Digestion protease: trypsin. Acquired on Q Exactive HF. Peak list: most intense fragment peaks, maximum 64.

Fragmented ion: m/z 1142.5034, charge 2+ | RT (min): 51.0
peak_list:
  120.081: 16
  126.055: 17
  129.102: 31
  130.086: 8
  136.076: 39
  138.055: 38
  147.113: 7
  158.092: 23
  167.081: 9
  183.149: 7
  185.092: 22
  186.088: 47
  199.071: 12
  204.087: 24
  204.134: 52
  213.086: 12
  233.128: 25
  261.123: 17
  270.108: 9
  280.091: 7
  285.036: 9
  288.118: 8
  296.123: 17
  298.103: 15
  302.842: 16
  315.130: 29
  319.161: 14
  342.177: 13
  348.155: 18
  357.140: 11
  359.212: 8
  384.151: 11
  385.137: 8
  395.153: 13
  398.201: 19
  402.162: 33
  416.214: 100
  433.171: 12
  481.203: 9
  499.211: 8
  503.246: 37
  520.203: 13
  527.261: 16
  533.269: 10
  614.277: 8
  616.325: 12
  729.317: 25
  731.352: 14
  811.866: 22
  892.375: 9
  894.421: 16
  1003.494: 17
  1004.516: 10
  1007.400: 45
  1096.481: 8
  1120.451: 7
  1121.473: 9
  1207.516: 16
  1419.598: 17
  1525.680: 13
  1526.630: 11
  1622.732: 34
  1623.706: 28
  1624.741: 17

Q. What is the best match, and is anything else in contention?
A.
- NAESPYPPFGGASDYDLSPDGK (very high)

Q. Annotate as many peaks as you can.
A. 147.113 = y1 | 204.134 = y2 | 319.161 = y3 | 416.214 = y4 | 503.246 = y5 | 616.325 = y6 | 731.352 = y7 | 894.421 = y8 | 1096.481 = y10 | 1525.680 = y15 | 1622.732 = y16 | 811.866 = y16++ | 186.088 = b2 | 315.130 = b3 | 402.162 = b4 | 499.211 = b5 | 129.102 = y1-H2O | 130.086 = y1-NH3 | 398.201 = y4-H2O | 1207.516 = y12-NH3 | 298.103 = b3-NH3 | 384.151 = b4-H2O | 385.137 = b4-NH3 | 481.203 = b5-H2O | 158.092 = a2 | 167.081 = int(SP-H2O) | 185.092 = int(SP) | 213.086 = int(PD) | 233.128 = int(PY-CO) | 261.123 = int(PY) | 270.108 = int(PDG) | 288.118 = int(AES) | 348.155 = int(SPY) | 357.140 = int(SPDG) | 527.261 = int(PPFGGA) | 120.081 = F immonium | 136.076 = Y immonium

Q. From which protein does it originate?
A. Dipeptidyl-peptidase 5 (AFUA_2G09030, P0C959, Aspergillus fumigatus), residues 218 to 239; number of other genes with the same peptide: 4.

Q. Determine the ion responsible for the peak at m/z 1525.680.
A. The signal at m/z 1525.680 is annotated y15: the last 15 residues (PFGGASDYDLSPDGK), charge 1+.